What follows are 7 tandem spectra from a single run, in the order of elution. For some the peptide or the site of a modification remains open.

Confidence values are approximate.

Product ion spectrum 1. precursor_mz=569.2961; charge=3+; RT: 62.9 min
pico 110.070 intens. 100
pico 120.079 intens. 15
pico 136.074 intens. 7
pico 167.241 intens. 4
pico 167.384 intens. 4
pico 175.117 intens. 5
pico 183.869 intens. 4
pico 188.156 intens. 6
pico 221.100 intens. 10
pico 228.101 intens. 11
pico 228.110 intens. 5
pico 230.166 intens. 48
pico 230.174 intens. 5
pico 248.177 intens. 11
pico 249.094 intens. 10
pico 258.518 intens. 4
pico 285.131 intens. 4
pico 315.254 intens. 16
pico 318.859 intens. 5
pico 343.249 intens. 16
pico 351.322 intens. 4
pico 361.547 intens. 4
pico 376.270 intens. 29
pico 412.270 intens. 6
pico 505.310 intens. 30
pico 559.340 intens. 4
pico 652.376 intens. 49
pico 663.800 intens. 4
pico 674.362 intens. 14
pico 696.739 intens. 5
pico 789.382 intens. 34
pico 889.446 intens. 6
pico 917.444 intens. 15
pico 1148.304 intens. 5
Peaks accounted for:
376.270	y1
505.310	y2
652.376	y3
343.249	b1
412.270	b2
559.340	b3
674.362	b4
789.382	b5
917.444	b6
315.254	a1
889.446	a6
285.131	internal HF
110.070	immonium H
120.079	immonium F
230.166	cleaved tag
Peptide: (+229.16)-IS(-18.01)FDDQHFEK(+229.16)
Est. probability: 0.85
Alternative assignments: none of these - 0.15

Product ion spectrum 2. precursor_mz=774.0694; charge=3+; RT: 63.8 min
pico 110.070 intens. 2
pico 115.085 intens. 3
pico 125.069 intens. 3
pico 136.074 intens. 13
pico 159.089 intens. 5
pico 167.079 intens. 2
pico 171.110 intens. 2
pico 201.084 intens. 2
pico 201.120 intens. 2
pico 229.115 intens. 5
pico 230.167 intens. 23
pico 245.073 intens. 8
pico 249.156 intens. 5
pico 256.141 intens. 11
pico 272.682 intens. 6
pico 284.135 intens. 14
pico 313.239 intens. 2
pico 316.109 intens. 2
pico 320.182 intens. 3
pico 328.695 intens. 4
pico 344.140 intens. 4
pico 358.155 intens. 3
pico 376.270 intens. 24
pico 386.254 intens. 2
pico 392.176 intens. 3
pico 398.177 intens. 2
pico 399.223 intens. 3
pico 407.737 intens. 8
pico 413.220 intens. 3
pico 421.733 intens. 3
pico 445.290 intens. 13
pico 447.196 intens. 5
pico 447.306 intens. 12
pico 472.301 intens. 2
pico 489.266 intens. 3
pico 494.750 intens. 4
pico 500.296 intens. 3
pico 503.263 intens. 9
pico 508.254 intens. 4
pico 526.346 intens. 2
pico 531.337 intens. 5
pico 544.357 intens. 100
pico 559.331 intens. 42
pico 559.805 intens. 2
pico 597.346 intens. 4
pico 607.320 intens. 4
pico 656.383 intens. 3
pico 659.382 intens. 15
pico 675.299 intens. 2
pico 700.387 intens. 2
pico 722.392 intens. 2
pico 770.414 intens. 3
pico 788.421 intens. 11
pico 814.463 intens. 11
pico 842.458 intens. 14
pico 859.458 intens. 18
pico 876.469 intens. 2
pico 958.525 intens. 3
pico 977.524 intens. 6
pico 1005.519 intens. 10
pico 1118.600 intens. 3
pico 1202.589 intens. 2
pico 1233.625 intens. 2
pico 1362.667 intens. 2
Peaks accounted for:
376.270	y1
447.306	y2
544.357	y3
272.682	y3(2+)
659.382	y4
788.421	y5
859.458	y6
958.525	y7
1202.589	y9
445.290	b2
559.331	b3
656.383	b4
328.695	b4(2+)
842.458	b5
421.733	b5(2+)
1005.519	b6
503.263	b6(2+)
1118.600	b7
559.805	b7(2+)
1233.625	b8
1362.667	b9
526.346	y3-18
770.414	y5-18
320.182	b4-17(2+)
413.220	b5-17(2+)
494.750	b6-17(2+)
531.337	a3
814.463	a5
977.524	a6
171.110	internal VA
201.084	internal AE
201.120	internal ID-28
229.115	internal ID
245.073	internal DE
256.141	internal PW-28
284.135	internal PW
316.109	internal AED
344.140	internal DEV
358.155	internal IDE
392.176	internal YID
398.177	internal NPW
447.196	internal PWY
472.301	internal K(+229.16)N
675.299	internal PWYID
136.074	immonium Y
159.089	immonium W
230.167	cleaved tag
Peptide: SK(+229.16)NPWYIDEVAEDPAK(+229.16)
Est. probability: 0.99
Alternative assignments: n/a

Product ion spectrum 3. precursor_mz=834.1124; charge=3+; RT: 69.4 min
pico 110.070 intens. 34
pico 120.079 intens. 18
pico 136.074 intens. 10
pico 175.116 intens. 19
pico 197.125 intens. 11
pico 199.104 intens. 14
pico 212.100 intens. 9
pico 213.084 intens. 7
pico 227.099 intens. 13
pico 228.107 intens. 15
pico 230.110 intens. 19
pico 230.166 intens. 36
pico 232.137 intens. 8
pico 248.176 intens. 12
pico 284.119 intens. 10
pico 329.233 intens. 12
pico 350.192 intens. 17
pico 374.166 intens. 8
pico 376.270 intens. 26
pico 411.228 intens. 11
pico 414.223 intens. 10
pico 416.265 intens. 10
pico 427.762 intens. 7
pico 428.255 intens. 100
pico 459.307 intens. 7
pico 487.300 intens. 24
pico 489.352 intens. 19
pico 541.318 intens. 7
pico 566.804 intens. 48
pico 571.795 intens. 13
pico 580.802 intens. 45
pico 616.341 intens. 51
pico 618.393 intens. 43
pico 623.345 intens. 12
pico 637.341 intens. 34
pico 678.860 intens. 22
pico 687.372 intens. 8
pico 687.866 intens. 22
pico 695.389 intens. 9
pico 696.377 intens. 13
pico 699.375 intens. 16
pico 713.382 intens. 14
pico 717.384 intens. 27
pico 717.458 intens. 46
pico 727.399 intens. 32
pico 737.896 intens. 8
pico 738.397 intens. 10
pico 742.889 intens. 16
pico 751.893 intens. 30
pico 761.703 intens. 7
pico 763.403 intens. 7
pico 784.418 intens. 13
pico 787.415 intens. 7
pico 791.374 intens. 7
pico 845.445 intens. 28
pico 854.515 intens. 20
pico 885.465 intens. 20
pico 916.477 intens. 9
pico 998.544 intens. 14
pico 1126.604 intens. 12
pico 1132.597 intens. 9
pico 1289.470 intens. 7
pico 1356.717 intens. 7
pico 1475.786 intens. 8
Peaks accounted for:
175.116	y1
232.137	y2
428.255	y4
713.382	y7
784.418	y8
885.465	y9
998.544	y10
1126.604	y11
580.802	b7(2+)
637.341	b8(2+)
687.866	b9(2+)
751.893	b10(2+)
411.228	y4-17
571.795	b7-18(2+)
1356.717	b9-18
678.860	b9-18(2+)
742.889	b10-18(2+)
212.100	internal TAG-18
230.110	internal TAG
230.166	cleaved tag
Peptide: (+229.16)-K(+229.16)AC(+57.02)GDS(-18.01)TLTQITAGLDPVGR
Est. probability: 0.35
Alternative assignments: (+229.16)-K(+229.16)AC(+57.02)GDST(-18.01)LTQITAGLDPVGR - 0.35; (+229.16)-K(+229.16)AC(+57.02)GD(-18.01)STLTQITAGLDPVGR - 0.20

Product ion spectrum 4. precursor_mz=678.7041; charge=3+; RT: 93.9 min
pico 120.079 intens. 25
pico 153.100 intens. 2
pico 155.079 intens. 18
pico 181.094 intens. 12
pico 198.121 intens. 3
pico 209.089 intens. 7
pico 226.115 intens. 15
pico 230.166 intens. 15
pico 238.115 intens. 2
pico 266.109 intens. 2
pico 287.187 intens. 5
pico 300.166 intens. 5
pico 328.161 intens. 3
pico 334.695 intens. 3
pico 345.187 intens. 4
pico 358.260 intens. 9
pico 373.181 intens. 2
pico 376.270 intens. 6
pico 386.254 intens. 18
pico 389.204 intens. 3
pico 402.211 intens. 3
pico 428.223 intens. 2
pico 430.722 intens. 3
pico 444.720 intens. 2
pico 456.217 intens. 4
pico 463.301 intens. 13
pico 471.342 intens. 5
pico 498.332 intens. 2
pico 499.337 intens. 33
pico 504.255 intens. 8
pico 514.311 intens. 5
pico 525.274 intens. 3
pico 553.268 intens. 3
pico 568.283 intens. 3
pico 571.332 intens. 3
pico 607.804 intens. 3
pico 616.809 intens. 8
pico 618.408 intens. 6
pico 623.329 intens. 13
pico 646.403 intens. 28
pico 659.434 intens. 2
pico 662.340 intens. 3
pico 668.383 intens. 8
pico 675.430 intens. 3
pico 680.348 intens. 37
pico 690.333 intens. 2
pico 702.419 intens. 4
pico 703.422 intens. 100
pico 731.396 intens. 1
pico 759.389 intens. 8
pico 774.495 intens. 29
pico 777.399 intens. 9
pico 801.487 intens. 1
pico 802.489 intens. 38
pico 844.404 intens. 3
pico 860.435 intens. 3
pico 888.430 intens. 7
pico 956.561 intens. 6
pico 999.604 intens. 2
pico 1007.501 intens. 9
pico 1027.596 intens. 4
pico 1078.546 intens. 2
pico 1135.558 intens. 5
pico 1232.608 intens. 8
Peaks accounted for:
376.270	y1
463.301	y2
623.329	y3
680.348	y4
777.399	y5
389.204	y5(2+)
860.435	y6
430.722	y6(2+)
1007.501	y7
504.255	y7(2+)
1078.546	y8
1135.558	y9
568.283	y9(2+)
1232.608	y10
616.809	y10(2+)
287.187	b1
386.254	b2
499.337	b3
646.403	b4
703.422	b5
802.489	b6
956.561	b8
1027.596	b9
662.340	y4-18
759.389	y5-18
607.804	y10-18(2+)
358.260	a2
471.342	a3
618.408	a4
675.430	a5
774.495	a6
999.604	a9
153.100	internal T(-18.01)P-28
155.079	internal PG
181.094	internal T(-18.01)P
226.115	internal PGA
238.115	internal T(-18.01)PG
328.161	internal FT(-18.01)P
373.181	internal PGAF
456.217	internal PGAFT(-18.01)
553.268	internal PGAFT(-18.01)P
120.079	immonium F
230.166	cleaved tag
Peptide: (+229.16)-GVLFGVPGAFT(-18.01)PGC(+57.02)SK(+229.16)
Est. probability: 0.90
Alternative assignments: n/a

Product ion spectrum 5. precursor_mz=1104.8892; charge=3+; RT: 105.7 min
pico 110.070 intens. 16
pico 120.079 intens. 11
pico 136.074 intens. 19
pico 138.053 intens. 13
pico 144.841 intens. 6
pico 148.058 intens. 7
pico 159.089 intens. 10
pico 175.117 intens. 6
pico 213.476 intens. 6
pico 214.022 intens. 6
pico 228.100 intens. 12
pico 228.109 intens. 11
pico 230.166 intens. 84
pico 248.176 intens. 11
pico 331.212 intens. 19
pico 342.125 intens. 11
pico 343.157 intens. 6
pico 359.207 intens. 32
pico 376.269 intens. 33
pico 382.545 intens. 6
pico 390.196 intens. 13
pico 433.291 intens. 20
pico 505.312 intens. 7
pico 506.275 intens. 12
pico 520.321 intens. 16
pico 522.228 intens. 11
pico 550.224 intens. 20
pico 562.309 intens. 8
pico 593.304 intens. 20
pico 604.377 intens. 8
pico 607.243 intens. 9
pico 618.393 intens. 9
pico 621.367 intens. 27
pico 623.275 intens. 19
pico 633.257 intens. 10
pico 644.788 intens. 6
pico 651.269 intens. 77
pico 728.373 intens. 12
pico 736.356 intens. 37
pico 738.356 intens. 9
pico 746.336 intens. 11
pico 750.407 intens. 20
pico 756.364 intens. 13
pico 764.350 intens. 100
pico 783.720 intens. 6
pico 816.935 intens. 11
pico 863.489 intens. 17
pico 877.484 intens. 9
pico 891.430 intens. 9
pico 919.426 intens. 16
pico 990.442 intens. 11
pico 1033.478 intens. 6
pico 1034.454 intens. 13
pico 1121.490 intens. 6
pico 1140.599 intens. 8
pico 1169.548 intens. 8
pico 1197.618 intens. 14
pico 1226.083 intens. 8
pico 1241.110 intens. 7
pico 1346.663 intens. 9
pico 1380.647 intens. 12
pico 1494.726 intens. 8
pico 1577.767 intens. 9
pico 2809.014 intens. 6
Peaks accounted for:
376.269	y1
433.291	y2
520.321	y3
621.367	y4
750.407	y5
863.489	y6
816.935	y12(2+)
1197.618	y19(2+)
359.207	b1
506.275	b2
593.304	b3
756.364	b4
919.426	b5
1034.454	b6
1121.490	b7
738.356	b4-18
331.212	a1
728.373	a4
891.430	a5
120.079	immonium F
136.074	immonium Y
159.089	immonium W
230.166	cleaved tag
Peptide: (+229.16)-EFSYYN(+0.98)SFLIADRNEAWILETSGK(+229.16)
Est. probability: 0.60
Alternative assignments: (+229.16)-EFSYYNSFLIADRNEAWILETSGK(+229.16) with an M+1 precursor - 0.30; (+229.16)-EFSYYNSFLIADRN(+0.98)EAWILETSGK(+229.16) - 0.05

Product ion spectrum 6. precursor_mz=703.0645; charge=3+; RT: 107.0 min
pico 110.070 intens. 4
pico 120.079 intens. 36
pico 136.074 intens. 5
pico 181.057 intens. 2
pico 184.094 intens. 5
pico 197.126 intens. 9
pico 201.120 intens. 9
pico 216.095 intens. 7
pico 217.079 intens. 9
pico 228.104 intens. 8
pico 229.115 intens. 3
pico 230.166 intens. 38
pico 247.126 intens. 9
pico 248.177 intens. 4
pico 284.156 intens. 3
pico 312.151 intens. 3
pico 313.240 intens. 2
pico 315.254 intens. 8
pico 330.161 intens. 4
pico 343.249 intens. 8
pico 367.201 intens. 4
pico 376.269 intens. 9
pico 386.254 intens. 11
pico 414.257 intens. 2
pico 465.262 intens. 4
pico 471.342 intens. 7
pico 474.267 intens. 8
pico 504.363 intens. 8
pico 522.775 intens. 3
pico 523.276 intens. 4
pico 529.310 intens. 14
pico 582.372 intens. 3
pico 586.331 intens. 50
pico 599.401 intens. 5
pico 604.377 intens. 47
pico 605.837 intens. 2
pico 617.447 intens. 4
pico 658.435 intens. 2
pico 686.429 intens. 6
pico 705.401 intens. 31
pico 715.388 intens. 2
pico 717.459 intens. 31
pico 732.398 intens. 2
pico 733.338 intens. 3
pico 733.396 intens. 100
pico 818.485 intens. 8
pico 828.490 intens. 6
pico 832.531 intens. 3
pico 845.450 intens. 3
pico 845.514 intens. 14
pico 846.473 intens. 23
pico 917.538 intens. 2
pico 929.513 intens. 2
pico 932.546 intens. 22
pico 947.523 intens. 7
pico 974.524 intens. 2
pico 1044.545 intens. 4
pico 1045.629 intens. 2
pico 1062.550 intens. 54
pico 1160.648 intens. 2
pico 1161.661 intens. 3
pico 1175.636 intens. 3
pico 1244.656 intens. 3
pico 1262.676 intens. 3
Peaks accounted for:
376.269	y1
604.377	y2
717.459	y3
845.514	y4
932.546	y5
1045.629	y6
1160.648	y7
343.249	b1
529.310	b3
586.331	b4
733.396	b5
846.473	b6
947.523	b7
1062.550	b8
1175.636	b9
828.490	y4-17
845.450	y12-18(2+)
715.388	b5-18
929.513	b7-18
1044.545	b8-18
1244.656	b10-18
315.254	a1
705.401	a5
818.485	a6
201.120	internal LS
216.095	internal SQ
217.079	internal TD
229.115	internal DL
312.151	internal LTD-18
330.161	internal LTD
120.079	immonium F
230.166	cleaved tag
1161.661	y7 iso1
Peptide: (+229.16)-IGEGFLTDLSQLK(+100.02)K(+229.16)
Est. probability: 0.90
Alternative assignments: n/a

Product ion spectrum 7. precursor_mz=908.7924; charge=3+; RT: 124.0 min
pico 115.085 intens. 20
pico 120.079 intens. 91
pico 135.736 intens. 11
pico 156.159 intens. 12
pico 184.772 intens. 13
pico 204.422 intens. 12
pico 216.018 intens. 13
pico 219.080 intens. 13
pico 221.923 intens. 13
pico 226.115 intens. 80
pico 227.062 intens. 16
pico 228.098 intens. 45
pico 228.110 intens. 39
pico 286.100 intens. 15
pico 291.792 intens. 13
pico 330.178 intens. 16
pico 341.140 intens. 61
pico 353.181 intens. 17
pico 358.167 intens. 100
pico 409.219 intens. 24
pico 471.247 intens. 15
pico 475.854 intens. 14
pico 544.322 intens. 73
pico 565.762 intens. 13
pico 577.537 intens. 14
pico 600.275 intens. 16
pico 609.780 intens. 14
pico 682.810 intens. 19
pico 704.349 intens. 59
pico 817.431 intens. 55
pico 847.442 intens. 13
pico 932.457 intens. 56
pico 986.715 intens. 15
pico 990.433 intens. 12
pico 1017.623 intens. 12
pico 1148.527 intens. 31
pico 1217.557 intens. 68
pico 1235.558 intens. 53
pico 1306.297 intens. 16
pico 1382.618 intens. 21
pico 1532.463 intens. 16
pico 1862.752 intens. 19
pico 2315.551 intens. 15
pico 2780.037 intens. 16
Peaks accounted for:
358.167	y3
471.247	y4
544.322	b4
704.349	b5
817.431	b6
932.457	b7
1148.527	b9
1235.558	b10
1382.618	b11
341.140	y3-17
1217.557	b10-18
226.115	internal PQ
120.079	immonium F
Peptide: (+229.16)-ASGVC(+57.02)IDSESFLTTASIVSVLPQN
Est. probability: 0.90
Alternative assignments: n/a

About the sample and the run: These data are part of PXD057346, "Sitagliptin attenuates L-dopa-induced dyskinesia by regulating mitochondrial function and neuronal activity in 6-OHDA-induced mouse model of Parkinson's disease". Species: Mus musculus. Striatal proteins digested on S-Trap with trypsin/LysC, TMT 11-plex labelled, pooled, high-pH reversed-phase fractionated into 24 fractions; nanoLC on C18 with Orbitrap Exploris 240 plus FAIMS Pro (CV -45/-60), HCD MS/MS. Sample conditions: run type: fraction series; material: striatum; mixed conditions: vehicle + L-dopa and sitagliptin + L-dopa; fraction: fraction 09. Enzyme: trypsin. The instrument in this experiment was Orbitrap Exploris 240; ions were fragmented by HCD.